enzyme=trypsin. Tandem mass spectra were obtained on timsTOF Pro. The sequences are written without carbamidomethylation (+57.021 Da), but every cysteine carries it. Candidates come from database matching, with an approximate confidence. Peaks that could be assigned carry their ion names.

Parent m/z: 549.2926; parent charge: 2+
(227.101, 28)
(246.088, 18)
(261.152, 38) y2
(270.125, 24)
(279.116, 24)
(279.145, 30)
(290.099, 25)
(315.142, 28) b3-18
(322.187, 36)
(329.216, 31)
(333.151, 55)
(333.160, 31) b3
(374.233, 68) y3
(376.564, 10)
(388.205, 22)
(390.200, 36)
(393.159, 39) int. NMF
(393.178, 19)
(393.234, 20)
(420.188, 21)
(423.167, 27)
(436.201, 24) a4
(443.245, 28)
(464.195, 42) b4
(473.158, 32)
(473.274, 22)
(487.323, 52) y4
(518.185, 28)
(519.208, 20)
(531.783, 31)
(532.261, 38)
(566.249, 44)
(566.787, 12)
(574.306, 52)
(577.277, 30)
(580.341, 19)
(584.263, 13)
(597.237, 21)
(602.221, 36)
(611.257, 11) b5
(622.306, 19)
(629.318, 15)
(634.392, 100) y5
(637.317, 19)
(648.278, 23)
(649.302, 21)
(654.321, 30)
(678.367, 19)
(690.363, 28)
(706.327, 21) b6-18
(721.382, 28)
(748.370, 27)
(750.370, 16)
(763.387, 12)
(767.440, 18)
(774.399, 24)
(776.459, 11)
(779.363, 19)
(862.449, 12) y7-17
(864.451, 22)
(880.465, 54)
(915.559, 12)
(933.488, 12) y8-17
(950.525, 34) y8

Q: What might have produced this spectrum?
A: FANMFIINK
Reliability: near certain

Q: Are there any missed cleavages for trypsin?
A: None.

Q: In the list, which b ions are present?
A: b3, b4 and b5.